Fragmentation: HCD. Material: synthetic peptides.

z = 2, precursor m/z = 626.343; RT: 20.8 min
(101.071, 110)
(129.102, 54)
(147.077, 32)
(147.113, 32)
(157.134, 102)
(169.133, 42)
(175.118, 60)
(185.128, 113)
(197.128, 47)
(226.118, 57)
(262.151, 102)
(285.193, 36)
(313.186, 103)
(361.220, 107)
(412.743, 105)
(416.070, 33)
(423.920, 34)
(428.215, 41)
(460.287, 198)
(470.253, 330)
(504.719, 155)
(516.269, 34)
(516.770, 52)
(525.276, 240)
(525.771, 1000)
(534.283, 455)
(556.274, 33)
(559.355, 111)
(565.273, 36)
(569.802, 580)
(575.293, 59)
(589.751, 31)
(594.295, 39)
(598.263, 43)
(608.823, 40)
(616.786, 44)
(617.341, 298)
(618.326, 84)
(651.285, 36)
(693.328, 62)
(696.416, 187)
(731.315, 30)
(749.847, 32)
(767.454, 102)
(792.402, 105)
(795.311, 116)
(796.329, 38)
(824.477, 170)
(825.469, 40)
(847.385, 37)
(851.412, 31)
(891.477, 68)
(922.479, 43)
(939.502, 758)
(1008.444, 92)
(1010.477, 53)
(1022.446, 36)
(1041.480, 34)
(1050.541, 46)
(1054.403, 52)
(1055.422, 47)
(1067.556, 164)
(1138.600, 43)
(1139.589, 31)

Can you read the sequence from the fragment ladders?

Taking the precursor at m/z 626.343 with its charge of 2+, we get a neutral mass of 1250.671 Da.

y ions, from the C-terminus, starting at water plus a proton (19.018):
y1 175.118: +156.100 = R
y2 262.151: +87.033 = S
y3 361.220: +99.069 = V
y4 460.287: +99.067 = V
y5 559.355: +99.068 = V
y6 696.416: +137.061 = H
y7 767.454: +71.038 = A
y8 824.477: +57.023 = G
y9 939.502: +115.025 = D
y10 1067.556: +128.054 = Q
y11 1138.600: +71.044 = A
End of the y ladder to MH+: 113.08 = L/I

b fragments, read from the N-terminus, starting with one proton (1.007):
b2 185.128: +184.121 = tentatively A + L/I, order unknown
b3 313.186: +128.058 = Q
b4 428.215: +115.029 = D
b 556.274: +128.059 = tentatively Q, or A + G, order unknown
b 693.328: +137.054 = H
b 792.402: +99.074 = V
b 891.477: +99.075 = V
End of the b ladder to MH+ - H2O: 342.19 = tentatively R + W, order unknown

Match: LAQDGAHVVVSR, calculated mass 1250.673 Da. Caveat: nothing in these steps tells L from I.

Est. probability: 99%
Annotated peaks: y10-NH3++ 525.771, y9 939.502, y11++ 569.802, y10++ 534.283, y9++ 470.253, p-H2O++ 617.341, y10-H2O++ 525.276, y4 460.287, y6 696.416, y8 824.477, y10 1067.556, b2 185.128, y5 559.355, imm. Q 101.071, y3 361.220, y8++ 412.743, b8 792.402, b3 313.186, y7 767.454, a2 157.134, y2 262.151, b9 891.477, b7 693.328, y1 175.118, y10-NH3 1050.541, y11 1138.600, y9-NH3 922.479, b4 428.215, a3 285.193, b6 556.274